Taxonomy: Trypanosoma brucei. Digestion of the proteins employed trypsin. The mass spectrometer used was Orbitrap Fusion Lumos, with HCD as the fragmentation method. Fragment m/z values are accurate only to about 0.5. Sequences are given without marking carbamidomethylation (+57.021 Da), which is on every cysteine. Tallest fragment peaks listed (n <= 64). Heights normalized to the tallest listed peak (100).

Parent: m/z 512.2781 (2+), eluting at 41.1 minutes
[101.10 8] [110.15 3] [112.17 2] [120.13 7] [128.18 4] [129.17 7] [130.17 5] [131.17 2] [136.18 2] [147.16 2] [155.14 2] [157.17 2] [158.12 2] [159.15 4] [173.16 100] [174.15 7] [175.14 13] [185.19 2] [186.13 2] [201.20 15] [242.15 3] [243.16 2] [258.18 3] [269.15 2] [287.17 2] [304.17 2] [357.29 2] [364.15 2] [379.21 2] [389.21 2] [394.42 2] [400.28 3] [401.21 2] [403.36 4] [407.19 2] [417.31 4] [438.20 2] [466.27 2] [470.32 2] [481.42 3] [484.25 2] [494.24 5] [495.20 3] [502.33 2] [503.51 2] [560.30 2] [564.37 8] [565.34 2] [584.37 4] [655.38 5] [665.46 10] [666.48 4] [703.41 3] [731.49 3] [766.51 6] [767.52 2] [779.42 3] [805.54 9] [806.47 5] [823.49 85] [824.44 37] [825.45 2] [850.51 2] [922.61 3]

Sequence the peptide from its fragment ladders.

The 2+ precursor at m/z 512.2781 corresponds to a neutral mass of 1022.542 Da.

With water plus a proton (19.018) as the starting point, the y ladder from the C-terminus reads:
y1 175.14: +156.12 = R
y2 304.17: +129.03 = E
y3 417.31: +113.14 = L/I
y4 564.37: +147.06 = F
y5 665.46: +101.09 = T
y6 766.51: +101.05 = T
y7 823.49: +56.98 = G
y8 922.61: +99.12 = V
Remainder from the last y ion to MH+: 100.94 = T

b ions, from the N-terminus, starting at a proton (1.007):
b2 201.20: +200.19 = a gap that fits A + E, or L/I + S, or T + V (order open)
b3 258.18: +56.98 = G

The peptide in the match is TVGTTFLER, at 1022.540 Da by calculation. Caveat: nothing in these steps tells L from I.

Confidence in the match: confident
Fragment annotation: 175.14 is y1; 304.17 is y2; 417.31 is y3; 564.37 is y4; 665.46 is y5; 766.51 is y6; 823.49 is y7; 922.61 is y8; 201.20 is b2; 258.18 is b3; 157.17 is y1-H2O; 158.12 is y1-NH3; 287.17 is y2-NH3; 400.28 is y3-NH3; 805.54 is y7-H2O; 173.16 is a2; 120.13 is imm F; 565.34 is y4 isotope; 666.48 is y5 isotope; 767.52 is y6 isotope; 824.44 is y7 isotope